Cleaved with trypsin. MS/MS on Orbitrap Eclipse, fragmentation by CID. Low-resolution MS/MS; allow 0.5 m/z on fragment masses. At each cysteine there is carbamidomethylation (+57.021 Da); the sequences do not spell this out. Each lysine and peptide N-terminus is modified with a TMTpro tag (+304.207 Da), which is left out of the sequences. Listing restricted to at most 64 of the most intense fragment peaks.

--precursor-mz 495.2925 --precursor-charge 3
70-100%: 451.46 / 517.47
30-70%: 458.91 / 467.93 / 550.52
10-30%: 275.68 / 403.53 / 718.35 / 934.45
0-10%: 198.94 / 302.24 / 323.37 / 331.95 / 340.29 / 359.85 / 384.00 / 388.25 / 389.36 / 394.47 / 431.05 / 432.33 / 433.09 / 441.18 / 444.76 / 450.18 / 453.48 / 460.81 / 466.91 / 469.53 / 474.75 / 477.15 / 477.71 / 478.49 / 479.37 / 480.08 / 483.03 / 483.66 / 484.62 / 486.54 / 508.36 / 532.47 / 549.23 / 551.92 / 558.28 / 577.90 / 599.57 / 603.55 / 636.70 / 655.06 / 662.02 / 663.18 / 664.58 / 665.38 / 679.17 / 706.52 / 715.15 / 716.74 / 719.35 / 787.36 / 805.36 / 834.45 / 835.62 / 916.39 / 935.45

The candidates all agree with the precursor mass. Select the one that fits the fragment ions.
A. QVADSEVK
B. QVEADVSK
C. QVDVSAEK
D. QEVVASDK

Answer: A
Number of matched b and y ions: 14 for A, 4 for B, 4 for C and 2 for D.

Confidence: confident
Peak assignments: 451.46 [y1]; 550.52 [y2]; 275.68 [y2^2]; 384.00 [y4^2]; 603.55 [b3]; 718.35 [b4]; 359.85 [b4^2]; 403.53 [b5^2]; 934.45 [b6]; 467.93 [b6^2]; 517.47 [b7^2]; 458.91 [b6-18^2]; 508.36 [b7-18^2]; 719.35 [b4 iso1]; 935.45 [b6 iso1]